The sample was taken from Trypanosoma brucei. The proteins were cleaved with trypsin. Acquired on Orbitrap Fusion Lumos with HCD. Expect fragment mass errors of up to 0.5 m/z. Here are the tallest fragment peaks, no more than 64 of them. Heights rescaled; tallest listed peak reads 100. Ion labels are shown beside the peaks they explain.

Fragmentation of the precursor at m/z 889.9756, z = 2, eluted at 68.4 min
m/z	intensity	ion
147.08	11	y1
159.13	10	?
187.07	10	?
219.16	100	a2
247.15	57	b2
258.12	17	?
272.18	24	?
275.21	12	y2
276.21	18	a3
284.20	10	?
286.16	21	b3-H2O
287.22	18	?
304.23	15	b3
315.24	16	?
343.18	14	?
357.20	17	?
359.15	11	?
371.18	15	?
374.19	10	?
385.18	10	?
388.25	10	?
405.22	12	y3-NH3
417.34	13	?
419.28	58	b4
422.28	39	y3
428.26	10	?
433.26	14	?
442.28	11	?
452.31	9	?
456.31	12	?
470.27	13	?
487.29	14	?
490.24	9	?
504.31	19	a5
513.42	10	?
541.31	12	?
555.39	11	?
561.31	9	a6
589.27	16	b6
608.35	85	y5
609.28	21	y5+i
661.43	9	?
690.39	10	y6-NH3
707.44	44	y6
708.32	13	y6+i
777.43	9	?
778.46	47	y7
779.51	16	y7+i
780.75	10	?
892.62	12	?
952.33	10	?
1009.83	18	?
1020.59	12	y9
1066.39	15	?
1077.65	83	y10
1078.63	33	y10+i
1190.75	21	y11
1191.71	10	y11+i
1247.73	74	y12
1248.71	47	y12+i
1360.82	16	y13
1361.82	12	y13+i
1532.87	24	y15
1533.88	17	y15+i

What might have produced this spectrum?
FVGDIGLGELAVGEFQK (confidence 99%)